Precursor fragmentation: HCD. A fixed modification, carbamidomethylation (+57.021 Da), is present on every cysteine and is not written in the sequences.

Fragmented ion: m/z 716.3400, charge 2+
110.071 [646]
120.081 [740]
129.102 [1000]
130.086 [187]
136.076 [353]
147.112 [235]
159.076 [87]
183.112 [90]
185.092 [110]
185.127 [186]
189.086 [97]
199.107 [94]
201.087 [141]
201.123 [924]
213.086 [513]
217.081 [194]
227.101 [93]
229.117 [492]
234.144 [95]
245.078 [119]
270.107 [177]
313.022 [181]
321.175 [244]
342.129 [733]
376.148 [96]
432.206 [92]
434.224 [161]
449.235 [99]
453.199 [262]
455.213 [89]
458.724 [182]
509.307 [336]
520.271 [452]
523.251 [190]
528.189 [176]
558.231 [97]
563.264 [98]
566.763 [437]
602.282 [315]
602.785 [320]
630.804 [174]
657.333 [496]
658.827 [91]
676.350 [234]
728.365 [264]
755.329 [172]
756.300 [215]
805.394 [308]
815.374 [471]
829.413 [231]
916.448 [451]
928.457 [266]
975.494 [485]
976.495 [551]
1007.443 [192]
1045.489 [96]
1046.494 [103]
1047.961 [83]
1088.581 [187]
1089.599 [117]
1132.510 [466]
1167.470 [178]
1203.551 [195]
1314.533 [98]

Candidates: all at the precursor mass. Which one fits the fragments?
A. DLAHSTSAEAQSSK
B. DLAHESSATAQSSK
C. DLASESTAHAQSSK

C
Matched b and y ion counts: 11 for A, 11 for B and 18 for C.

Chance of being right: 99%
Peak identities: y1+ = 147.11, y2+ = 234.14, y3+ = 321.18, y4+ = 449.24, y5+ = 520.27, y6+ = 657.33, y7+ = 728.37, y8+ = 829.41, y9+ = 916.45, y9++ = 458.72, y10+ = 1045.49, y10++ = 523.25, y11+ = 1132.51, y11++ = 566.76, y12+ = 1203.55, y12++ = 602.28, y13++ = 658.83, b2+ = 229.12, y1-H2O+ = 129.10, y1-NH3+ = 130.09, y4-NH3+ = 432.21, a2+ = 201.12, imm(H) = 110.07, y12++ M+1 = 602.79, y10+ M+1 = 1046.49